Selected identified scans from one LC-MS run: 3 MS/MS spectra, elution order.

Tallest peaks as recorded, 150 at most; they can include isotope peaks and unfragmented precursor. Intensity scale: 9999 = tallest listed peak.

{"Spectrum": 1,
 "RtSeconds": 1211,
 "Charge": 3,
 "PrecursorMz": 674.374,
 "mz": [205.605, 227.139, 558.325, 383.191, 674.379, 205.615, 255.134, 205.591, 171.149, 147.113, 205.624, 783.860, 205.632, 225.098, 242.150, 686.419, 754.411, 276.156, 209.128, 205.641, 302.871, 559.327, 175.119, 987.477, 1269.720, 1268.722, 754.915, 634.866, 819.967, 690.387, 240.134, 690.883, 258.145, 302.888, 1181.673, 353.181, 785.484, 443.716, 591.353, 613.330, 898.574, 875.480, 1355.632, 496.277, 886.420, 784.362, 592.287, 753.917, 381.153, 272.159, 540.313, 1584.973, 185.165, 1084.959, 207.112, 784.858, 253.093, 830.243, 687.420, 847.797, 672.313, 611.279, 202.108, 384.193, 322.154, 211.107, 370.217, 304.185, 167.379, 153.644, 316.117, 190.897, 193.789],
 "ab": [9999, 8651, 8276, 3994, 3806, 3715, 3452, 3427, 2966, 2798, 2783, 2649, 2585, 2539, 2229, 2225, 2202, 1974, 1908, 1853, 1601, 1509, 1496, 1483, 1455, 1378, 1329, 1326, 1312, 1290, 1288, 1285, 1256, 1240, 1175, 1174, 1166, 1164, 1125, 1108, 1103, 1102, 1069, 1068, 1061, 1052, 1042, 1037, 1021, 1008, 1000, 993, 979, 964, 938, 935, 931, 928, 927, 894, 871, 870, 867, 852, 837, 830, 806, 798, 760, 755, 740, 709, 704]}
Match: (+26)-EVQLQESGPELVKPGASVK
P(correct): 90%
Peak identities: y1 at 147.113, a2 at 227.139, ASV-H2O internal at 240.134, b2 at 255.134, ASV internal at 258.145, b3 at 383.191, b3 M+1 at 384.193, b4 at 496.277, y6-H2O at 540.313, y6 at 558.325, y6 M+1 at 559.327, y12++ at 591.353, y13++ at 634.866, y7 at 686.419, y7 M+1 at 687.420, y14-H2O++ at 690.387, y14-H2O++ M+1 at 690.883, y15-H2O++ at 754.411, y15-H2O++ M+1 at 754.915, y8 at 785.484, y16++ at 819.967, y17-NH3++ at 875.480, y9 at 898.574, y13 at 1268.722, y13 M+1 at 1269.720

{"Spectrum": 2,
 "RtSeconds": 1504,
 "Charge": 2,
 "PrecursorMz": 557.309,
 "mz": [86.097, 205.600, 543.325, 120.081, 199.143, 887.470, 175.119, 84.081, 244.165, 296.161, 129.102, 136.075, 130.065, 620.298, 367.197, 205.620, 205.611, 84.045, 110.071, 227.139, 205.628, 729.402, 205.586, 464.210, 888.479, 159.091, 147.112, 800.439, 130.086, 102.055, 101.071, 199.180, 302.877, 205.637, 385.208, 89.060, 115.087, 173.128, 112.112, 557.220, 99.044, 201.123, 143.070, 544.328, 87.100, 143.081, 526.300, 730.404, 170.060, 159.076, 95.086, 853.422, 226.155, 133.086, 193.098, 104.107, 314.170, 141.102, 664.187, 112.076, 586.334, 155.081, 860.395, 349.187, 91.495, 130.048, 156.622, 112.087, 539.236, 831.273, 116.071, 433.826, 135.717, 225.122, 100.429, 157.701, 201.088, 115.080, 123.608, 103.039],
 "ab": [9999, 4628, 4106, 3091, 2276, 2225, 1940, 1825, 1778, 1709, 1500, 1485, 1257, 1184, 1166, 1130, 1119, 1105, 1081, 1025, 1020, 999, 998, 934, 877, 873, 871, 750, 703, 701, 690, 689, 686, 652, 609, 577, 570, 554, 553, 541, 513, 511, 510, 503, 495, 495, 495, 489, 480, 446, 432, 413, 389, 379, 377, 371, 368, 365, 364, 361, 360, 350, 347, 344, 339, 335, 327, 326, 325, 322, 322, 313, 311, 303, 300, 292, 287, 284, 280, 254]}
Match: (+26)-LSSAWPGTLR
P(correct): 85%
Peak identities: L/I immonium at 86.097, L/I immonium M+1 at 87.100, R-NH3 immonium at 112.087, a1 at 112.112, PG internal at 155.081, SA internal at 159.076, W immonium at 159.091, y1 at 175.119, a2 at 199.143, b2 at 227.139, b3-H2O at 296.161, b3 at 314.170, b4-H2O at 367.197, b4 at 385.208, y5-NH3 at 526.300, y5 at 543.325, y5 M+1 at 544.328, y6 at 729.402, y6 M+1 at 730.404, y7 at 800.439, y8 at 887.470, y8 M+1 at 888.479

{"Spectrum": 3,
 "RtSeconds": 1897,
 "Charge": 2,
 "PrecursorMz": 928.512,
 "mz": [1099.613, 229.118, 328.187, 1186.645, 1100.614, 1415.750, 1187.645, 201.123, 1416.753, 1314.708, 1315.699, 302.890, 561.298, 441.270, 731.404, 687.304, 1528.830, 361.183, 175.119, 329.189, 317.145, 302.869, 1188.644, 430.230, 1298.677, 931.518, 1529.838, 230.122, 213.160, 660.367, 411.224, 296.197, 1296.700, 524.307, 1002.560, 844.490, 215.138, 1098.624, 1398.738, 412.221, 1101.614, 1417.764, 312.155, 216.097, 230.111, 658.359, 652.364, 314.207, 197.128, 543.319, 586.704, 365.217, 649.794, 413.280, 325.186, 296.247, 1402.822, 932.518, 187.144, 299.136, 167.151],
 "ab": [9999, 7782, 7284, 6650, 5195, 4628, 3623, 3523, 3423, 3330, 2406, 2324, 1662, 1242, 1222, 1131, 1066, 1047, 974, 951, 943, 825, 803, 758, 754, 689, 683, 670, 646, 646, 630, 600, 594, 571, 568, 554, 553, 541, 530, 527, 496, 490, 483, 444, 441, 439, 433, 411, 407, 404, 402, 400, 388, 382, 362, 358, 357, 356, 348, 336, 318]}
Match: DIVLTQSPASLAVSLGQ(deam)R
P(correct): 95%
Peak identities: y1 at 175.119, LT-CO internal at 187.144, LT-H2O internal at 197.128, a2 at 201.123, IV internal at 213.160, LT internal at 215.138, QS internal at 216.097, b2 at 229.118, TQ internal at 230.111, b2 M+1 at 230.122, VLT-H2O internal at 296.197, TQS-H2O internal at 299.136, VLT internal at 314.207, TQS internal at 317.145, b3 at 328.187, b3 M+1 at 329.189, y3 at 361.183, LTQS internal at 430.230, b4 at 441.270, b5-H2O at 524.307, y5 at 561.298, b6-H2O at 652.364, y6 at 660.367, y7 at 731.404, y8 at 844.490, y9 at 931.518, y9 M+1 at 932.518, y10 at 1002.560, y11 at 1099.613, y11 M+1 at 1100.614, y11 M+2 at 1101.614, y12 at 1186.645, y12 M+1 at 1187.645, y12 M+2 at 1188.644, y13-H2O at 1296.700, y13 at 1314.708, y14 at 1415.750, y14 M+1 at 1416.753, y14 M+2 at 1417.764, y15 at 1528.830, y15 M+1 at 1529.838

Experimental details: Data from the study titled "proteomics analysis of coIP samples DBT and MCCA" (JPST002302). Sample: Mus musculus. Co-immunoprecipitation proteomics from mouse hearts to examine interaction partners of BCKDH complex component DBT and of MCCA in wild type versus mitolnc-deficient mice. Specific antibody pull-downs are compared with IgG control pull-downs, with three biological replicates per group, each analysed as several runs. The sample: treatment: IgG control pull-down. Digested with trypsin. Acquisition: HCD on Q Exactive.